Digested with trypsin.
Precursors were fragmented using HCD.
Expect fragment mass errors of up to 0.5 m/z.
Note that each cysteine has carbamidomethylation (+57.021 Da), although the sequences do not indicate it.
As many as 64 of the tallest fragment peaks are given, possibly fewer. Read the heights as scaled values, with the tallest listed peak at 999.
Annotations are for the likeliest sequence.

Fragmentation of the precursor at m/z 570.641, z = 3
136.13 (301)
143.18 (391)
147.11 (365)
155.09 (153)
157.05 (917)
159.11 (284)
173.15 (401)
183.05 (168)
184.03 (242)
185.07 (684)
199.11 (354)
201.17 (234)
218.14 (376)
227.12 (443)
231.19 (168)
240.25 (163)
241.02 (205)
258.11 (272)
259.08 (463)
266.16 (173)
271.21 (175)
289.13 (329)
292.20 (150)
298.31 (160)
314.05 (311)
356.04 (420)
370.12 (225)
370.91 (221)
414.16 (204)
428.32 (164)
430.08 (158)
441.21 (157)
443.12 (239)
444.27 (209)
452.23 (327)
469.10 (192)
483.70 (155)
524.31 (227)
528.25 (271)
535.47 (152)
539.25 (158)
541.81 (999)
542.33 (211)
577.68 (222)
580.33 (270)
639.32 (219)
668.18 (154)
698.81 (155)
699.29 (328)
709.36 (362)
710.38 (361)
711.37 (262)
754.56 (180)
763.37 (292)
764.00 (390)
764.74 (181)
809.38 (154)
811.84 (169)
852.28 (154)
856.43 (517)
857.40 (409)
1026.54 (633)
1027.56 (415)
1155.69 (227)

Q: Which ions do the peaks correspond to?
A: 147.11 is y1 +K, 218.14 is y2 +A, 289.13 is y3 +A, 452.23 is y4 +Y, 580.33 is y5 +K, 709.36 is y6 +E, 856.43 is y7 +F, 1026.54 is y9 +GI, 577.68 is y10(2+) +K, 699.29 is y12(2+) +EL, 763.37 is y13(2+) +E, 811.84 is y14(2+) +P, 541.81 is y14(3+), 185.07 is b2 +SP, 314.05 is b3 +E, 443.12 is b4 +E, 271.21 is y3-18, 754.56 is y13-18(2+), 157.05 is a2, 528.25 is a5, 136.13 is immonium Y, 1027.56 is y9 isotope

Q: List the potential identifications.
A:
- SPEELKGIFEKYAAK	99%

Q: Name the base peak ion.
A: That's y14(3+) at m/z 541.81, in other words the last 14 residues (PEELKGIFEKYAAK), charge 3+.

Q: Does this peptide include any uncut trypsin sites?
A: 2, located after K6 and K11.

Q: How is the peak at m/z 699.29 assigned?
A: Ion y12(2+) is the peak at m/z 699.29: the last 12 residues (ELKGIFEKYAAK), charge 2+.

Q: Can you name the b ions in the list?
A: b2, b3 and b4.